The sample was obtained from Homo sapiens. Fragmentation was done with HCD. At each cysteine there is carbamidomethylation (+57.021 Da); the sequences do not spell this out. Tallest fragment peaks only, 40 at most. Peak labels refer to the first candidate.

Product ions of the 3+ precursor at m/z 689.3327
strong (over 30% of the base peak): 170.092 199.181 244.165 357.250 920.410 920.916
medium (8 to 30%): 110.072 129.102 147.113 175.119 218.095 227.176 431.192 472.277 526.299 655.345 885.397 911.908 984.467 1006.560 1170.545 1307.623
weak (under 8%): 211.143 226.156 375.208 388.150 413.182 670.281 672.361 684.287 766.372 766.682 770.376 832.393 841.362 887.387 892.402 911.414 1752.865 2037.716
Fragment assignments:
ion	m/z
immonium H	110.072
y1-H2O	129.102
y1	147.113
a2	199.181
y2-H2O	226.156
b2	227.176
y2	244.165
y5	526.299
y6	655.345
y7	770.376
y15++	841.362
y8	885.397
y17-H2O++	911.414
b17++	911.908
y17++	920.410
y17++ 13C	920.916
y9	984.467
y10	1170.545
y11	1307.623
Match: LIGTGTSEHWVDDEGPQPK
Est. probability: 99%
Competing matches: none
PTMs: none | Elemental formula: C90H136N24O32 | Calculated monoisotopic mass: 2064.9752 Da | Error: +0.5 ppm | Protein match: Neurogenic locus notch homolog protein 2 (NOTCH2, Q04721)